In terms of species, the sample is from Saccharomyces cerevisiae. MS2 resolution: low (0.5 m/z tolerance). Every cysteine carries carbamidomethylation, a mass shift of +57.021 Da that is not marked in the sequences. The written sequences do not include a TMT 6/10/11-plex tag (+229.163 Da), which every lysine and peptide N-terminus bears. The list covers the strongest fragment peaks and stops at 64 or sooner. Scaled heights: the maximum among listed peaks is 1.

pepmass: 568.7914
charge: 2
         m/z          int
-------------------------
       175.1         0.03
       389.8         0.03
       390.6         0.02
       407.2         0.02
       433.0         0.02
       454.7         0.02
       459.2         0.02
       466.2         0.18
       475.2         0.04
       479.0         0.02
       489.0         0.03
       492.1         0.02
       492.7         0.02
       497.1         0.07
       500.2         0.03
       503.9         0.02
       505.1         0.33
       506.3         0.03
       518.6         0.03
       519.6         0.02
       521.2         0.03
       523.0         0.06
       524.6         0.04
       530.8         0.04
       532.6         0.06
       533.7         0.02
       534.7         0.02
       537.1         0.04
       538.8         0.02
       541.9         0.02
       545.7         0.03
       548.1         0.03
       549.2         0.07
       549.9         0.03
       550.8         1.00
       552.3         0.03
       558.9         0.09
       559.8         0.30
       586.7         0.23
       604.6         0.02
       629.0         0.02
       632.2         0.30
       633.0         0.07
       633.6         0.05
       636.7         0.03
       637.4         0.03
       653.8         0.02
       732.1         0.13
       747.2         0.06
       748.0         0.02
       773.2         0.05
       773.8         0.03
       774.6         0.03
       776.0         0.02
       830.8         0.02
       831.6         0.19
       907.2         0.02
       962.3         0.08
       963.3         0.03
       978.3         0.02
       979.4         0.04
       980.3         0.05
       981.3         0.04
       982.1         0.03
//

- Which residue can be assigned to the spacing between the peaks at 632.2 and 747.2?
  Here the gap is 115.0, a match for aspartate (D) with its residue mass of 115.0.

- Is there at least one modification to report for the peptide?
  Negative.

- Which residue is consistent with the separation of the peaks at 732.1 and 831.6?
  That is a gap of 99.5, so it matches valine (V) (residue mass 99.1).

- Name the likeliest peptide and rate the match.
  CDAGVVMR
Probability correct: 98%
Other candidates: none

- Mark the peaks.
  175.1  y1
505.1  b2
506.3  b2 iso1
548.1  a3
559.8  precursor-H2O^2
632.2  y6
732.1  b5
747.2  y7
748.0  y7 iso1
831.6  b6
962.3  b7
963.3  b7 iso1

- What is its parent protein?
  D-2-hydroxyglutarate--pyruvate transhydrogenase DLD3 (DLD3, P39976), residues 136 to 143.

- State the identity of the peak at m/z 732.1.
  m/z 732.1 represents b5, namely the first 5 residues (CDAGV), charge 1+.

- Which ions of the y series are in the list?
  y1, y6 and y7.